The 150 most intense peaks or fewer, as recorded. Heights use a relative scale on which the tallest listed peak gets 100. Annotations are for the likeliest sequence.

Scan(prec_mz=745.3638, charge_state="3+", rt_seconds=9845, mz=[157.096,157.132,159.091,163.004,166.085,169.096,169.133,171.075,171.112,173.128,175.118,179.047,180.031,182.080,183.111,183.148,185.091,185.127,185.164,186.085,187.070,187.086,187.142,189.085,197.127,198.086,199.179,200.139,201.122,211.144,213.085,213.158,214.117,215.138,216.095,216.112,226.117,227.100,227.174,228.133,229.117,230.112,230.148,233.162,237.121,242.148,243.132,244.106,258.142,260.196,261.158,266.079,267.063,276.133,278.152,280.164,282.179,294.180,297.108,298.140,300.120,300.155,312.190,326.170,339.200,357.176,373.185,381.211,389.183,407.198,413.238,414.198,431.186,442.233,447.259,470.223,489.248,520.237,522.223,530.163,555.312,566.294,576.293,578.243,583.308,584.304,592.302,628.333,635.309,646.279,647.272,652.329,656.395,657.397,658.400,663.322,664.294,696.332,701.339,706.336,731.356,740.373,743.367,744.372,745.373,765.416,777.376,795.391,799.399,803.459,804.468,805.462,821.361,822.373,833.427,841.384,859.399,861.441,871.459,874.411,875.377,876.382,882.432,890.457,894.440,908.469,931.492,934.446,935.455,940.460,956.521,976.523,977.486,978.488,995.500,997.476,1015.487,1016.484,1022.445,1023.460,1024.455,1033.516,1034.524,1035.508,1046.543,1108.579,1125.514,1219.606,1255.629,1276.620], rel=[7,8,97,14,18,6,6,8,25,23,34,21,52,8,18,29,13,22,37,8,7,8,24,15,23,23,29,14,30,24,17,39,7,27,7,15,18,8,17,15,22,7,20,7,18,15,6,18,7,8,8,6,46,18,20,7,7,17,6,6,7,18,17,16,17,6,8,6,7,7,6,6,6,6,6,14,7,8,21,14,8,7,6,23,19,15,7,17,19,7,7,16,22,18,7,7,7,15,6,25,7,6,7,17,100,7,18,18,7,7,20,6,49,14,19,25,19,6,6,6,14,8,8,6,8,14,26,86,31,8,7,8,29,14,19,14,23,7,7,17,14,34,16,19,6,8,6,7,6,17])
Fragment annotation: 278.152 (y2) | 407.198 (y3) | 522.223 (y4) | 635.309 (y5) | 706.336 (y6) | 821.361 (y7) | 934.446 (y8) | 1033.516 (y9) | 1219.606 (y10) | 1276.620 (y11) | 213.158 (b2) | 859.399 (b9) | 1015.487 (b11) | 389.183 (y3-H2O) | 841.384 (b9-H2O) | 940.460 (b10-H2O) | 997.476 (b11-H2O) | 185.164 (a2) | 258.142 (int(GTV)) | 300.155 (int(LDA)) | 373.185 (int(LVC[Carbamidomethyl])) | 413.238 (int(LDAI)) | 159.091 (immonium W) | 935.455 (y8 iso1) | 1016.484 (b11 iso1) | 1034.524 (y9 iso1)
Sequence: VLVC[Carbamidomethyl]GGDGTVGWVLDAIDEMK
Assignment confidence: firm
Monoisotopic mass: 2233.0759 Da; Precursor error: -2.8 ppm; Share of listed intensity explained: 27%; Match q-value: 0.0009; Precursor neutral mass: 2233.070 Da

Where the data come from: This sample is of Mus musculus origin. Digested with trypsin. The fragmentation method was HCD, and the measurements were made on Q Exactive Plus.